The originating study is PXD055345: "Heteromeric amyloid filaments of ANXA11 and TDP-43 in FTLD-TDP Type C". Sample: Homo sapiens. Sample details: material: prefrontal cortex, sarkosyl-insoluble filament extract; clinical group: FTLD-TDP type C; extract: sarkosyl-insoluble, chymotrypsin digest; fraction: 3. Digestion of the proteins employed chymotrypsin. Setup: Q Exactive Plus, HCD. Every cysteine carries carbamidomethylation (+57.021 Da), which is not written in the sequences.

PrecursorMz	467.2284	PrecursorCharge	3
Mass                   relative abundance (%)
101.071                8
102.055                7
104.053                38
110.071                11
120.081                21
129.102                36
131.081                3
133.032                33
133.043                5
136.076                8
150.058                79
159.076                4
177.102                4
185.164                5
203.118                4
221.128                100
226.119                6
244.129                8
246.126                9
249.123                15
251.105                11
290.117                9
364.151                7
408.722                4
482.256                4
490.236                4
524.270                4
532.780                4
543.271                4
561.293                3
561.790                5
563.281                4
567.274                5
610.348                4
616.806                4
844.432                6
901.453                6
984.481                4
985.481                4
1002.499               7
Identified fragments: imm. Q (101.071); imm. M (104.053); imm. F (120.081); internal GT-CO (131.081); imm. C(cam) (133.043); y_1+ (150.058); internal GT (159.076); a_2+ (221.128); internal DK (244.129); b_2+ (249.123); y_2+ (251.105); y_3-H2O+ (290.117); b_3+ (364.151); b_8++ (490.236); b_5+ (563.281); y_10-H2O++ (567.274); b_11-H2O++ (616.806)
Peptide call: TFDKAKQCIGTM
Assignment confidence: 99%
Modified residues: only the fixed ones | Calculated mass: 1398.6636 Da | Mass error: -0.1 ppm | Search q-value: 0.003 | Source protein: Vesicle-fusing ATPase (NSF, P46459) | Observed mass: 1398.663 Da | Order taken from the database: T1-F2, K4-A5, K6-C8, I9-G10